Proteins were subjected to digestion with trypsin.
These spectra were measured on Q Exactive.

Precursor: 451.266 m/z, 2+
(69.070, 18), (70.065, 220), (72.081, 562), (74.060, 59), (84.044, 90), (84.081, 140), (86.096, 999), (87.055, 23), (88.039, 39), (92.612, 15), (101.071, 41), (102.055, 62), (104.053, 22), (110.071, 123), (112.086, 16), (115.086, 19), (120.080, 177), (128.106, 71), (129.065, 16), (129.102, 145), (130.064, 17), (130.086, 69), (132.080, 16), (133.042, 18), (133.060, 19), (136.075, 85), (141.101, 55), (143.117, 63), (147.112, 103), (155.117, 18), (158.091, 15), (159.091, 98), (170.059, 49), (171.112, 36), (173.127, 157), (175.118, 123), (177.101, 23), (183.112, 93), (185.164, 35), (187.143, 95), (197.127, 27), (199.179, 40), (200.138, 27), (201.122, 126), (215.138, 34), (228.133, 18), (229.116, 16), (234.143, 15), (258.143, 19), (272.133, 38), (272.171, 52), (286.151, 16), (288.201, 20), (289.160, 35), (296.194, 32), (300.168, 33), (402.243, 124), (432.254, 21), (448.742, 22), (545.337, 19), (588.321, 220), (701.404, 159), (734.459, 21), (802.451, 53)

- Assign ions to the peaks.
    86.096 imm L/I
  72.081 imm V
  588.321 y4
  701.404 y5
  173.127 a2
  201.122 b2
  402.243 y3
  175.118 y1
  159.091 imm W
  187.143 internal-TL-28
  183.112 b2-18
  74.060 imm T
  802.451 y6
  272.171 internal-LW-28
  272.133 y2-17
  289.160 y2
  215.138 internal-TL
  300.168 internal-LW
  296.194 b3-18
  197.127 internal-TL-18
  200.138 internal-IN-28
  87.055 imm N
  228.133 internal-IN
  112.086 imm R-17
  286.151 y4-17^2
  158.091 y1-17

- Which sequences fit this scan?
  1. VTLWINR (99%)